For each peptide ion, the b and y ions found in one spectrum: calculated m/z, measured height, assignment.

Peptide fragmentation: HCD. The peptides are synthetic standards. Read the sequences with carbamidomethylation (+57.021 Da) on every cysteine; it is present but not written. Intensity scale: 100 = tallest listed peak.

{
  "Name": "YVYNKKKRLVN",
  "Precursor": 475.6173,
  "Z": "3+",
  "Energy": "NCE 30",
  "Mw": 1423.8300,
  "mzs": [133.061,263.139,443.303,500.325,501.314,581.856,629.409,631.391,646.896,757.504,885.599],
  "intensities": [5,7,3,7,2,100,5,38,2,5,2],
  "ion": ["y1","b2","y7++","y8++","y4","y9++","y5","y10++","b10++","y6","y7"]
}

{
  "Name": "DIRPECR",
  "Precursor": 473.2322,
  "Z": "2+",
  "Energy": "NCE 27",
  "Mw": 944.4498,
  "mzs": [175.119,229.118,335.150,359.177,385.219,415.719,561.245,611.315,771.345],
  "intensities": [2,1,10,3,3,100,9,7,1],
  "ion": ["y1","b2","y2","y5++","b3","y6++","y4","b5","b6"]
}

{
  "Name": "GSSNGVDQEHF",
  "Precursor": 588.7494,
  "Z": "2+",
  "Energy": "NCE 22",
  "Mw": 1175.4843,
  "mzs": [145.061,166.086,232.093,303.145,346.136,403.157,432.188,473.207,502.226,506.210,516.723,560.246,617.253,675.273,745.311,774.342,831.363,945.406,1032.438],
  "intensities": [11,2,2,9,10,6,11,19,9,4,49,22,5,100,2,21,47,17,9],
  "ion": ["b2","y1","b3","y2","b4","b5","y3","y8++","b6","b10++","y9++","y4","b7","y5","b8","y6","y7","y8","y9"]
}

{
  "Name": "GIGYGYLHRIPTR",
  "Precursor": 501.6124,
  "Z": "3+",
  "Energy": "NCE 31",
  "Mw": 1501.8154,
  "mzs": [171.113,175.119,228.134,373.219,390.235,446.777,528.309,556.820,638.352,666.862],
  "intensities": [6,2,2,2,1,1,2,20,9,100],
  "ion": ["b2","y1","b3","y3","y6++","y7++","y8++","y9++","y10++","y11++"]
}

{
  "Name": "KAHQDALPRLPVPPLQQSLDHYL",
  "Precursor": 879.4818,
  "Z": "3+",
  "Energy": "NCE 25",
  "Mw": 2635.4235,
  "mzs": [432.224,655.841,663.886,937.020,1029.081,1103.111],
  "intensities": [33,67,100,67,33,100],
  "ion": ["y3","y11++","b12++","y16++","y18++","b20++"]
}